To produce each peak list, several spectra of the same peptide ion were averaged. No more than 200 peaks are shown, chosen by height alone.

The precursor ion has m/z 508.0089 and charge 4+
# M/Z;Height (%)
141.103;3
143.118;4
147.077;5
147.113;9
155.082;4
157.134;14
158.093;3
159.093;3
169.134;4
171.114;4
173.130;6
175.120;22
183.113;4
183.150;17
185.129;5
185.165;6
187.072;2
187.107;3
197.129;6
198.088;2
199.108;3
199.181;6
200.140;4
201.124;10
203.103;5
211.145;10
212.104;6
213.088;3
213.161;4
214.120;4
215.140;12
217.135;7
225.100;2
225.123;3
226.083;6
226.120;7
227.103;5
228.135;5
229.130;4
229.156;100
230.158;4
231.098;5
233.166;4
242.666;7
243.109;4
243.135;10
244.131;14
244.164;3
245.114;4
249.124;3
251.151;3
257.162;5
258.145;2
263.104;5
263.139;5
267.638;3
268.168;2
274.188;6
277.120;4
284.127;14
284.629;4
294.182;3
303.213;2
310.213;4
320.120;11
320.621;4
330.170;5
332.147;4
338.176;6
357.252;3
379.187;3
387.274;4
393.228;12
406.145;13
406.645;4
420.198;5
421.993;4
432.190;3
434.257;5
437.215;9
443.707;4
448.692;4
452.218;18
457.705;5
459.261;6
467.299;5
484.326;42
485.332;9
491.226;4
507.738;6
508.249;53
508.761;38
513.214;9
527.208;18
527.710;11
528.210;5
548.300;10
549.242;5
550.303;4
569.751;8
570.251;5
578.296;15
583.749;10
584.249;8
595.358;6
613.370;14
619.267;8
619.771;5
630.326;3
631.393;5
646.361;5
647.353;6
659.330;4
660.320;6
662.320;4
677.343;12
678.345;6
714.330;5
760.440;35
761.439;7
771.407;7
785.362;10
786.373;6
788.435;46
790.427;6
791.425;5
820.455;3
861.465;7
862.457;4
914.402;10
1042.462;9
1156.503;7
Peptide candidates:
#1 FDVHTNAEQNLFEPIVR (0.99)
Molecular formula: C91H137N25O28
Monoisotopic mass: 2028.0065 Da
Cleavages seen: 12 of 16
From protein: DNA gyrase subunit B (gyrB, P0AES6)
Location: 649-665
Species: Escherichia coli
Residues whose order the peaks leave open: F1-D2, V3-N6
Annotated peaks: y1-NH3 = 158.09, y1 = 175.12, y4^2 = 242.67, y2-NH3 = 257.16, b2 = 263.10, y2 = 274.19, internal PIV = 310.21, y3 = 387.27, b8^2 = 457.71, y4-NH3 = 467.30, y4 = 484.33, y4 M+1 = 485.33, b10-H2O^2 = 569.75, b10-H2O^2 M+1 = 570.25, y5-H2O = 595.36, y5 = 613.37, b6 = 714.33, y6 = 760.44, y6 M+1 = 761.44, b7 = 785.36, b7 M+1 = 786.37, b8 = 914.40, b9 = 1042.46, b10 = 1156.50

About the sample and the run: The sample derives from Escherichia coli. Note that fragmentation was by HCD.